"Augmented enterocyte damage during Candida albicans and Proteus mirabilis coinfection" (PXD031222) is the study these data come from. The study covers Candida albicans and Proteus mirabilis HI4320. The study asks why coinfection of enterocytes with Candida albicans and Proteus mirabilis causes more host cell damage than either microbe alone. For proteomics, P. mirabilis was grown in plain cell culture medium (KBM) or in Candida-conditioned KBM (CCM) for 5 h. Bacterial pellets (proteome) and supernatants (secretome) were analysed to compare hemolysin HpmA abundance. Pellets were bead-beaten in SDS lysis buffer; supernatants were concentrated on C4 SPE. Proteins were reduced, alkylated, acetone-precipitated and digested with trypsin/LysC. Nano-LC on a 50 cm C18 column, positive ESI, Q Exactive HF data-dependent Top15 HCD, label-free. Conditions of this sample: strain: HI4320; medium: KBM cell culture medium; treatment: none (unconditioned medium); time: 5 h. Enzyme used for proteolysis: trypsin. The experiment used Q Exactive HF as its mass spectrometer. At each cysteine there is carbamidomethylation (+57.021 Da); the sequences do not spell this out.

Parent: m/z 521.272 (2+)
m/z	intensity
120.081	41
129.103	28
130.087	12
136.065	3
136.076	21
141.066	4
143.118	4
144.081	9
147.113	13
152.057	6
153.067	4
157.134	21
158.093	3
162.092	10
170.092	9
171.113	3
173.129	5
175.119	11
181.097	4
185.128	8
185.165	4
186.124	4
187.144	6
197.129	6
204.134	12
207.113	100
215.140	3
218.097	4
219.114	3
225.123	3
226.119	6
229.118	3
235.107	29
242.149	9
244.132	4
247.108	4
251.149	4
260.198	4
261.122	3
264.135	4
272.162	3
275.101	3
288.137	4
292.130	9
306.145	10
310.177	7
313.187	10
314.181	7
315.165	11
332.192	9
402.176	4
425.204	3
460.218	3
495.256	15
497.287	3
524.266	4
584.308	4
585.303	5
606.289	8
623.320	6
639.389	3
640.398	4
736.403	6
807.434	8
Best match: SFALQYQGK
Estimated probability: 0.99
PTMs: none
Matched intensity: 70%
Backbone bonds with an ion: 7 of 8
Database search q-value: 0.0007
Measured neutral mass: 1040.529 Da
Termini: one end was not made by the enzyme
Explained peaks:
* 120.081 = F immonium
* 129.103 = y1-H2O
* 130.087 = y1-NH3
* 136.076 = Y immonium
* 147.113 = y1
* 157.134 = internal AL-CO
* 185.128 = internal AL
* 186.124 = y2-H2O
* 204.134 = y2
* 207.113 = a2
* 219.114 = internal FA
* 235.107 = b2
* 242.149 = internal LQ
* 264.135 = internal QY-CO
* 288.137 = b3-H2O
* 292.130 = internal QY
* 306.145 = b3
* 313.187 = internal ALQ
* 314.181 = y3-H2O
* 315.165 = y3-NH3
* 332.192 = y3
* 495.256 = y4
* 606.289 = y5-NH3
* 623.320 = y5
* 736.403 = y6
* 807.434 = y7